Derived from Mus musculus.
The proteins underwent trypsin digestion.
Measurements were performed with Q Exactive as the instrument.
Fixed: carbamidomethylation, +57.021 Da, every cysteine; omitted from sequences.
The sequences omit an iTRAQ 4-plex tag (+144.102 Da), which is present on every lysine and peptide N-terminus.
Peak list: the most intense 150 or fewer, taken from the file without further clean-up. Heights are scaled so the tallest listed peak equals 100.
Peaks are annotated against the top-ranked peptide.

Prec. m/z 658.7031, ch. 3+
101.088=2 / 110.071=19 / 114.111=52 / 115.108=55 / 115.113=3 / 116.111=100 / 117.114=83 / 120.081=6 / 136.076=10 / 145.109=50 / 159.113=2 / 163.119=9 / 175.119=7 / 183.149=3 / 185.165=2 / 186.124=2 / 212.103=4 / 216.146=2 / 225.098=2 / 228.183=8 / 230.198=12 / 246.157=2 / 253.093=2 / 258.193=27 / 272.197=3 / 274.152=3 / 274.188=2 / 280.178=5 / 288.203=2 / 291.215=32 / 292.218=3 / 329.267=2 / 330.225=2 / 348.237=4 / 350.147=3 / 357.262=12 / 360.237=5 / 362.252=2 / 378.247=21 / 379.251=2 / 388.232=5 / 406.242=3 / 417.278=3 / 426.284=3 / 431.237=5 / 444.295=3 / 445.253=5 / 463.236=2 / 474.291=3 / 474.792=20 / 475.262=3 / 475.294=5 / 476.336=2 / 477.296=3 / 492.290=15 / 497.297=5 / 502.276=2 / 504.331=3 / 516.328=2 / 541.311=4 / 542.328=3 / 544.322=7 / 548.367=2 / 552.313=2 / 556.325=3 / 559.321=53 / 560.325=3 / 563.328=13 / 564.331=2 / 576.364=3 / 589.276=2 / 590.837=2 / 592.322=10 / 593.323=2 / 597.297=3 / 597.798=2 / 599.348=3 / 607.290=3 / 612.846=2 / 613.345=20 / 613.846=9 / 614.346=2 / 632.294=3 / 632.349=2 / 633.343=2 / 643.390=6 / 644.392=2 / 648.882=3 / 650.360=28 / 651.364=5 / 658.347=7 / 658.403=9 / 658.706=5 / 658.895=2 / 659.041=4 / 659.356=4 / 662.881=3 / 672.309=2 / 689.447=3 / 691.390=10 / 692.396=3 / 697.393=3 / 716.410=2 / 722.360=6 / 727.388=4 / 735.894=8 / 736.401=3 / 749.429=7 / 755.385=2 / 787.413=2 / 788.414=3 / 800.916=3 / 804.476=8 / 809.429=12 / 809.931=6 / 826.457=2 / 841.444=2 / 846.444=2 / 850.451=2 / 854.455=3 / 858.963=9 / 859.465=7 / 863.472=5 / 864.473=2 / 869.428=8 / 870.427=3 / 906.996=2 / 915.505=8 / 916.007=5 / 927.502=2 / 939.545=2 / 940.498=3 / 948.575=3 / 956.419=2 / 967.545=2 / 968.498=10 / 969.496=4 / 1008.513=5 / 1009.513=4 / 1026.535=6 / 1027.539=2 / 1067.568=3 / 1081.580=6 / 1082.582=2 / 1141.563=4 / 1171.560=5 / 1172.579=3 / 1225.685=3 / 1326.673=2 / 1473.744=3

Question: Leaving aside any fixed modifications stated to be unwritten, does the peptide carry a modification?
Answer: Negative.

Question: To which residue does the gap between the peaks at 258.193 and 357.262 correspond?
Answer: For a gap of 99.069, the match is valine (V), with residue mass 99.068.

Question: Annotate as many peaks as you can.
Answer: 114.111 tag reporter; 115.108 tag reporter; 115.113 tag reporter; 116.111 tag reporter; 117.114 tag reporter; 120.081 immonium F; 136.076 immonium Y; 145.109 cleaved tag; 230.198 a1; 258.193 b1; 274.188 y1-NH3; 291.215 y1; 292.218 y1 iso1; 329.267 a2; 330.225 int(GK); 357.262 b2; 360.237 y2-H2O; 378.247 y2; 379.251 y2 iso1; 388.232 int(KD); 417.278 b5^2+; 445.253 int(GKD); 474.792 b6^2+; 475.262 y3-NH3; 475.294 b6^2+ iso1; 476.336 a3; 477.296 int(FGK); 492.290 y3; 504.331 b3; 556.325 b7^2+; 563.328 y4; 564.331 y4 iso1; 576.364 int(VFGK); 592.322 int(FGKD); 593.323 int(FGKD) iso1; 613.345 b8^2+; 613.846 b8^2+ iso1; 614.346 b8^2+ iso2; 632.349 y5-H2O; 650.360 y5; 651.364 y5 iso1; 658.706 p^3+; 659.041 p^3+ iso1; 662.881 b9^2+; 697.393 b10-H2O^2+; 727.388 y11-NH3^2+; 735.894 y11^2+; 736.401 y11^2+ iso1; 749.429 y6; 800.916 y12-NH3^2+; 809.429 y12^2+; 809.931 y12^2+ iso1; 846.444 y7-NH3; 850.451 y13-NH3^2+; 858.963 y13^2+; 859.465 y13^2+ iso1; 863.472 y7; 864.473 y7 iso1; 948.575 b6; 1026.535 y8; 1027.539 y8 iso1; 1141.563 y9; 1225.685 b8

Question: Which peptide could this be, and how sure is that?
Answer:
* IVFGKDYNVSANSK [high]

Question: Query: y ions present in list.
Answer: y1, y2, y3, y4, y5, y6, y7, y8, y9, y11, y12 and y13.

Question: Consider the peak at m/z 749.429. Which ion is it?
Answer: The ion y6 accounts for m/z 749.429: the last 6 residues (VSANSK), charge 1+.

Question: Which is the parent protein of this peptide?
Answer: L-lactate dehydrogenase C chain (Ldhc, P00342), residues 77 to 90.